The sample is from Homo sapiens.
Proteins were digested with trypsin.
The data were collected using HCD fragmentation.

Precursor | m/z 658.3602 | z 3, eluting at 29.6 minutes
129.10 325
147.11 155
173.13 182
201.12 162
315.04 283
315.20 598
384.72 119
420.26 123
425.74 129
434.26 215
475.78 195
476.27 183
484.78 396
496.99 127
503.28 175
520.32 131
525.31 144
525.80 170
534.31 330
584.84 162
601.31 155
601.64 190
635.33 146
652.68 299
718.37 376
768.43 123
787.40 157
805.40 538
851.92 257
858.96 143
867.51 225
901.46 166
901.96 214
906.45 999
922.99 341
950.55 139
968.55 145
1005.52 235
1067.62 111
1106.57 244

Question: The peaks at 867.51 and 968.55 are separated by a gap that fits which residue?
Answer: The residue matching the gap of 101.04 is threonine (T), residue mass 101.05.

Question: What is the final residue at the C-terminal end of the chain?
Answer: Lysine, i.e. K.

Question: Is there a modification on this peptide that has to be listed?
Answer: None.

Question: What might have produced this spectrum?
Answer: KESRPGLVTVTSSQSTPAK (confident, 99%)

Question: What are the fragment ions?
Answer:
129.10  y1-H2O+
147.11  y1+
201.12  y2-NH3+
315.20  y3+
384.72  b7++
425.74  b8-NH3++
434.26  b8++
475.78  b9-H2O++
476.27  b9-NH3++
484.78  b9++
503.28  y5+
525.31  b10-H2O++
525.80  b10-NH3++
534.31  b10++
584.84  b11++
652.68  precursor-NH3+++
718.37  y7+
768.43  b7+
805.40  y8+
867.51  b8+
906.45  y9+
922.99  y18++
950.55  b9-H2O+
968.55  b9+
1005.52  y10+
1067.62  b10+
1106.57  y11+

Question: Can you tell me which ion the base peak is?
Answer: The m/z 906.45 peak is y9+, meaning the last 9 residues (TSSQSTPAK), charge 1+.